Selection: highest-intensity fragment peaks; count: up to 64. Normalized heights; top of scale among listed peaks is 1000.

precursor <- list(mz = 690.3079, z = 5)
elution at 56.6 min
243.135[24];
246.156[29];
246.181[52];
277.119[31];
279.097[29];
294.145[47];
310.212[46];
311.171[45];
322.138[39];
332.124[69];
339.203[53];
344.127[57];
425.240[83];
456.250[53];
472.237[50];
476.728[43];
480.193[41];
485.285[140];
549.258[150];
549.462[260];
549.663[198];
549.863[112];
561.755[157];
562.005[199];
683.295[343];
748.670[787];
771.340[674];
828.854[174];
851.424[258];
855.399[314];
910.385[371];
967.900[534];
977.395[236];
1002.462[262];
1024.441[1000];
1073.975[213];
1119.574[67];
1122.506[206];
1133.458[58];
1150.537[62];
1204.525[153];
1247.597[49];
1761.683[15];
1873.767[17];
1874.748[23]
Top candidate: DSFDDRGPSLNPVLDYDHGSRSQESGYYDR, probable, 90%
PTMs: none | Formula: C146H211N43O55 | Precursor error: -0.1 ppm | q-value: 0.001 | Measured neutral mass: 3446.503 Da | Order taken from the database: D1-S9, L10-N11, H18-R30
Peak labels: 771.340 y13(2+), 828.854 y14(2+), 910.385 y15(2+), 967.900 y16(2+), 1024.441 y17(2+), 683.295 y17(3+), 1073.975 y18(2+), 1122.506 y19(2+), 748.670 y19(3+), 977.395 b9, 1204.525 b11, 332.124 b3-H2O, 480.193 b9-H2O(2+), 322.138 a3, 279.097 internal DY, 310.212 internal PVL, 311.171 internal NPV, 425.240 internal PVLD

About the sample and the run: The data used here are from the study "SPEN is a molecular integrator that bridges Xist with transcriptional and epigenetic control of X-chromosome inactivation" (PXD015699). The biological material was derived from Mus musculus. The protease here was trypsin. The instrument was Q Exactive HF-X, and the fragmentation method was HCD.